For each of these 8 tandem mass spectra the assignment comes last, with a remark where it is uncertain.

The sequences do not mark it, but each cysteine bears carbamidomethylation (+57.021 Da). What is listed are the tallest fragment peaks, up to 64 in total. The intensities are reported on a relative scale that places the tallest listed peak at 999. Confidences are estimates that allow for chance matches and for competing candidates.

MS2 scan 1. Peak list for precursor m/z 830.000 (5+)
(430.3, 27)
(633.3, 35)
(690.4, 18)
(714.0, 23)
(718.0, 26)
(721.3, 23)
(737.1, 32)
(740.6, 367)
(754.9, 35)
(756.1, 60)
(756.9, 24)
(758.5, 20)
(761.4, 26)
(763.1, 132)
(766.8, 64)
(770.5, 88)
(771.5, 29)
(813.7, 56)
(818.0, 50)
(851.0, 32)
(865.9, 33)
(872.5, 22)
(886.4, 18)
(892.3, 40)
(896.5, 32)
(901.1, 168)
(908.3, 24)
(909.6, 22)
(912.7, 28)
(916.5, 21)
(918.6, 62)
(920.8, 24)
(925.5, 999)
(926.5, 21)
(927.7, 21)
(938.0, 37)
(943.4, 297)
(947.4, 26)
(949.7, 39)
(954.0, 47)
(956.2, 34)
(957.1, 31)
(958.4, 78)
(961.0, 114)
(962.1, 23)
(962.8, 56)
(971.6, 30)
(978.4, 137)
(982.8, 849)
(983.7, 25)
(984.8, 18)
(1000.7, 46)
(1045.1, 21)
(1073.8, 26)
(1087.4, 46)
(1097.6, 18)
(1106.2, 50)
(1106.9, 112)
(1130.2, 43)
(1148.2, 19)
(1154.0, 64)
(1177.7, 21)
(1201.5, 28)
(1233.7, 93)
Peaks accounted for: no ion series assigned
Candidate: no peptide assigned

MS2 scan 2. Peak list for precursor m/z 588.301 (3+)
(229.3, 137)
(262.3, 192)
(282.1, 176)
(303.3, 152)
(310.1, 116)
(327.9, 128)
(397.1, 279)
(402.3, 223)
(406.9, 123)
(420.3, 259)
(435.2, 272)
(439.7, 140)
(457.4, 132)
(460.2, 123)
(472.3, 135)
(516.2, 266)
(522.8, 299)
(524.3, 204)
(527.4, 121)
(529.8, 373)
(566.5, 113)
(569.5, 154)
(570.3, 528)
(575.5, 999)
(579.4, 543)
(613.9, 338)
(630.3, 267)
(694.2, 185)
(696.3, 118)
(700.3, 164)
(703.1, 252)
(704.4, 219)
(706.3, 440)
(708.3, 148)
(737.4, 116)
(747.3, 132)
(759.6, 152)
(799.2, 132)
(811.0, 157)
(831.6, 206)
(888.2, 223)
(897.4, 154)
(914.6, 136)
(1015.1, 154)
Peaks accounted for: no ion series assigned
Candidate: unknown

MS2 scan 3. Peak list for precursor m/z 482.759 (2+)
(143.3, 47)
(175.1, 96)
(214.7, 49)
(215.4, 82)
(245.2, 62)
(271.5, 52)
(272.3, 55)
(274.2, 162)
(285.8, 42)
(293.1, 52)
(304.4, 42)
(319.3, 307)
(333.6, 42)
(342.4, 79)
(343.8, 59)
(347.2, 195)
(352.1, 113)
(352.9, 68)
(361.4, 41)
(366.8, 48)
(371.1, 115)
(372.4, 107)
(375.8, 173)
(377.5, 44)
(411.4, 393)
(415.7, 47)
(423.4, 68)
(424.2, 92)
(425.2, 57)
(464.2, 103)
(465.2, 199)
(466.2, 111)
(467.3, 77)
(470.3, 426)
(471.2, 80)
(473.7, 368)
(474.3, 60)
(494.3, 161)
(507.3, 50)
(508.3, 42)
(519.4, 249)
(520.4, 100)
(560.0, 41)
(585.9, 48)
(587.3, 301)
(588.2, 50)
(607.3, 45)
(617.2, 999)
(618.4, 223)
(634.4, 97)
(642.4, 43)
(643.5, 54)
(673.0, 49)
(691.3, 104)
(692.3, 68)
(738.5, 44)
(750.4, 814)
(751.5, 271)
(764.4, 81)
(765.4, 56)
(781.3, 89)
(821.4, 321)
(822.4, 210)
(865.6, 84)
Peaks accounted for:
175.1,y1 +R
274.2,y2 +V
587.3,y5 +EAI
750.4,y6 +Y
375.8,y6^2
865.6,y7 +D
507.3,b4
691.3,b6 +AI
473.7,precursor-18^2
588.2,y5 13C
751.5,y6 13C
Candidate: VDYEAIVR (confidence 0.85) or none of these (confidence 0.15)
Formula: C43H69N11O14; Theoretical neutral mass: 963.5025 Da; Share of listed intensity explained: 28%; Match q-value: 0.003; Order taken from the database: A5-I6

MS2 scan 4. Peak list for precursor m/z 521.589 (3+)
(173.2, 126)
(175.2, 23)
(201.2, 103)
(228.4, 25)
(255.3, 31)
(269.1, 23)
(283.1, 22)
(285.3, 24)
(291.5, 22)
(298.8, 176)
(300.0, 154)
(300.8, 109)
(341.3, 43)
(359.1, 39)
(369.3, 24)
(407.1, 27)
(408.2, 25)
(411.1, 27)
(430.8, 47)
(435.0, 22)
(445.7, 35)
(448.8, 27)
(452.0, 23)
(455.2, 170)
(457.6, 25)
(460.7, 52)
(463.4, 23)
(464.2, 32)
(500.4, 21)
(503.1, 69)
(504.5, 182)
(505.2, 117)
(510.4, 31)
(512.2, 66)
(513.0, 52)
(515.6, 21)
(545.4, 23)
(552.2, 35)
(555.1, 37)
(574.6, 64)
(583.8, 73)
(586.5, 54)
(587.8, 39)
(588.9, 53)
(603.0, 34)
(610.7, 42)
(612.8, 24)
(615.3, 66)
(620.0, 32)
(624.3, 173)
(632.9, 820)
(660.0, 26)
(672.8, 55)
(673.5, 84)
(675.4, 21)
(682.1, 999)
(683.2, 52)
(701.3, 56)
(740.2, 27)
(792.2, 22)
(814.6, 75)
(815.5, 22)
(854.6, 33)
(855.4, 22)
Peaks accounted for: no ion series assigned
Candidate: unassigned

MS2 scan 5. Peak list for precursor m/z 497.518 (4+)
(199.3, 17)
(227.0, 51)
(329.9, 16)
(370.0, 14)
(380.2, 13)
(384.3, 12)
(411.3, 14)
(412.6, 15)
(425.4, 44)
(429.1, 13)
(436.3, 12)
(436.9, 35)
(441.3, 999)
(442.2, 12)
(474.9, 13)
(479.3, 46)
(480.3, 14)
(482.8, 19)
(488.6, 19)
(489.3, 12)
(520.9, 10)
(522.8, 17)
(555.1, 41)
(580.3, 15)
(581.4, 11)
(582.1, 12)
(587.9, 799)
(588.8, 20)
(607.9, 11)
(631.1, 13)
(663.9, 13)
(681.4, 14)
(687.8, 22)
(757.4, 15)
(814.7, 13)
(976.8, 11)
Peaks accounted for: no ion series assigned
Candidate: no reliable match

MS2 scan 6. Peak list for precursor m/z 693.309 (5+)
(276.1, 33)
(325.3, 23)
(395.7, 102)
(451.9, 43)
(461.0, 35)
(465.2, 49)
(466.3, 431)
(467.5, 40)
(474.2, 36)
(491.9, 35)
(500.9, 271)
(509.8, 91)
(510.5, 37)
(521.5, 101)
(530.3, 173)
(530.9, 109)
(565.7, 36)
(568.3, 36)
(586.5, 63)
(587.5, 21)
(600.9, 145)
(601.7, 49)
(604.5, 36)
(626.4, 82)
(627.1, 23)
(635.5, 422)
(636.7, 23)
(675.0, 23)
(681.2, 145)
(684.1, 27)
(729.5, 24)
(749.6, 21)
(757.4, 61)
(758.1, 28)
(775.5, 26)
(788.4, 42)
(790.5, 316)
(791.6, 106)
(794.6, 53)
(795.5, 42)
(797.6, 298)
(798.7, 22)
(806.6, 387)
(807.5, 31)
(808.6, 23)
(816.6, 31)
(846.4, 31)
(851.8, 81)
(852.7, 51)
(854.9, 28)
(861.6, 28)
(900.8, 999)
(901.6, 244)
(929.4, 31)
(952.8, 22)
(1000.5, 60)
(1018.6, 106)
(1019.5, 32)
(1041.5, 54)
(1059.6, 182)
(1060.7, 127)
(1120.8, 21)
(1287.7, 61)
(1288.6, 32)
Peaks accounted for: no ion series assigned
Candidate: none found

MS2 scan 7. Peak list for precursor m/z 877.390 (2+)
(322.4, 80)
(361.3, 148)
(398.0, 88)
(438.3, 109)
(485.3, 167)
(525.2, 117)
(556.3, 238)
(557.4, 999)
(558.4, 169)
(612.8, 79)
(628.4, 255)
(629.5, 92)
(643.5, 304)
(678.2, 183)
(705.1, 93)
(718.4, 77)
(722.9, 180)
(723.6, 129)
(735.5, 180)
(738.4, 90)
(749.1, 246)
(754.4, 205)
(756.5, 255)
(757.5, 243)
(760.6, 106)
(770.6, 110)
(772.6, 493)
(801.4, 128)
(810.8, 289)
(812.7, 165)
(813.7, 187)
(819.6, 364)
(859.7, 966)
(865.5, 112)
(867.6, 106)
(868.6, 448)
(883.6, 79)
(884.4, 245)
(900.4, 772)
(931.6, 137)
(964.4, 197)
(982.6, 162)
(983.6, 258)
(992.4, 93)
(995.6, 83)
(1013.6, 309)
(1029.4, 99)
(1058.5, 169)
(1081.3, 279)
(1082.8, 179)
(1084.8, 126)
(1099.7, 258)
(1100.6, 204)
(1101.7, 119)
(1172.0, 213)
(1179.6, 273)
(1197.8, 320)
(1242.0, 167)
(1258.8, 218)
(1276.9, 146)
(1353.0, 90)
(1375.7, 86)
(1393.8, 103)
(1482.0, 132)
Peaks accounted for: no ion series assigned
Candidate: no confident match

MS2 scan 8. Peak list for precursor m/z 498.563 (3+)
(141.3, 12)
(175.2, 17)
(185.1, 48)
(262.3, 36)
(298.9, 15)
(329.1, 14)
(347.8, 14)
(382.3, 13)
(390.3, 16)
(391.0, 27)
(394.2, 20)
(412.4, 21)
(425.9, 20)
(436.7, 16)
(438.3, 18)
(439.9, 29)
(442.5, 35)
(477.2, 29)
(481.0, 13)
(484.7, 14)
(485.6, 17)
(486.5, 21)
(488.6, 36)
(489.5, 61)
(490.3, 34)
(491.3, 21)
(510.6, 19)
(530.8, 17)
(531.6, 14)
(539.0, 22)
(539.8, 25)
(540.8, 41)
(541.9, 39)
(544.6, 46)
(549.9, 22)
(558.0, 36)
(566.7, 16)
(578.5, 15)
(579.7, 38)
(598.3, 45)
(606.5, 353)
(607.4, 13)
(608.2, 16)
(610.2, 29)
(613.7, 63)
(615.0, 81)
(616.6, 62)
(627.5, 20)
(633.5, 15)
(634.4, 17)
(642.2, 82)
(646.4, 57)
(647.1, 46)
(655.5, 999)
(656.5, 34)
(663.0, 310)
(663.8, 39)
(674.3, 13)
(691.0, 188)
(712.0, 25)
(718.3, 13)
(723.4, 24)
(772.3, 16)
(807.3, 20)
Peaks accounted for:
262.3,y2 +SR
598.3,y11^2
655.5,y13^2 +GG
691.0,y14^2 +A
185.1,b2 +IA
610.2,y6-18
606.5,y13-98^2
642.2,y14-98^2
Candidate: IAGGITS(ph)EGTAGHSR (confidence 0.30) or IAGGITSEGTAGHS(ph)R (confidence 0.25) or IAGGITSEGT(ph)AGHSR (confidence 0.15) or none of these (confidence 0.30)

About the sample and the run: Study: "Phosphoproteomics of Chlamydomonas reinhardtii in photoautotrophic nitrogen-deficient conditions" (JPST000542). The study asks which phosphorylation events depend on the kinase TAR1 in Chlamydomonas reinhardtii under photoautotrophic nitrogen-deficient conditions with air containing 5% CO2. Wild type, the tar1-1 mutant and a third line (C1, probably a complemented line) were sampled at 0, 0.5 and 6 h, with four replicates each, for phosphoproteomics. The protease here was trypsin. Measured on LTQ Orbitrap. MS2 resolution: low (0.5 m/z tolerance).